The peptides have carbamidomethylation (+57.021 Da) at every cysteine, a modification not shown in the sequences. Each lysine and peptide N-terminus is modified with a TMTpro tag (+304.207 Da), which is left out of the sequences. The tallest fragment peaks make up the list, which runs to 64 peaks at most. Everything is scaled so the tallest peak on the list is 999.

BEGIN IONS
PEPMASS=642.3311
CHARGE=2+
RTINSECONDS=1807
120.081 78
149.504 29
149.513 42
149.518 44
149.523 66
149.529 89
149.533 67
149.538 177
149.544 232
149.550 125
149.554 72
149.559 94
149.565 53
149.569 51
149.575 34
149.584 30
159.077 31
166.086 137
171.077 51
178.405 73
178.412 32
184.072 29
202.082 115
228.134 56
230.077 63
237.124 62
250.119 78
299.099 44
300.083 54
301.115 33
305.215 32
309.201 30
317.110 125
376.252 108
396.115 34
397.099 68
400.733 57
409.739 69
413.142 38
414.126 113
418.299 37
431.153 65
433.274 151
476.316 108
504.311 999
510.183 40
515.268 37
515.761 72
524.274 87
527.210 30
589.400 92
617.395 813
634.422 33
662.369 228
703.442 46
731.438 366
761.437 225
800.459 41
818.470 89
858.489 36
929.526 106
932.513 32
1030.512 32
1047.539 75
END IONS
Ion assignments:
* 166.086 = y(1)+
* 237.124 = y(2)+
* 376.252 = b(1)+
* 433.274 = b(2)+
* 504.311 = b(3)+
* 617.395 = b(4)+
* 731.438 = b(5)+
* 818.470 = b(6)+
* 932.513 = b(7)+
* 1047.539 = b(8)+
* 800.459 = b(6)-H2O+
* 1030.512 = b(8)-NH3+
* 476.316 = a(3)+
* 589.400 = a(4)+
* 703.442 = a(5)+
* 184.072 = int. NS-H2O
* 202.082 = int. NS
* 228.134 = int. LN
* 230.077 = int. ND
* 299.099 = int. SND-H2O
* 301.115 = int. NDA
* 317.110 = int. SND
* 431.153 = int. NSND
* 120.081 = imm(F)
* 305.215 = intact tag
Candidate sequences:
1. AGALNSNDAF	99%
Modified residues: only the fixed ones
Elemental formula: C49[13C]7H87N13[15N]2O19
Calculated monoisotopic mass: 1282.6478 Da
Intensity explained: 57%
Cleavages seen: 9 of 9
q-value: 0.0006
Neutral mass: 1282.648 Da
Peptide ends: one end was not made by the enzyme

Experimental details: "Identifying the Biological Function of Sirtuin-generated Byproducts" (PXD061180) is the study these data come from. Sample origin: Homo sapiens. Experimental condition: strain: HCT116; material: cell lysate; extract: soluble fraction after 48-58 °C heat gradient; multiplexed treatments: water control, O-acetyl-ADP-ribose, ADP-ribose, nicotinamide, NAD, AMP (1 mM each). The enzyme used for digestion was trypsin. The measurements used Orbitrap Fusion Lumos as the mass spectrometer and HCD for fragmentation.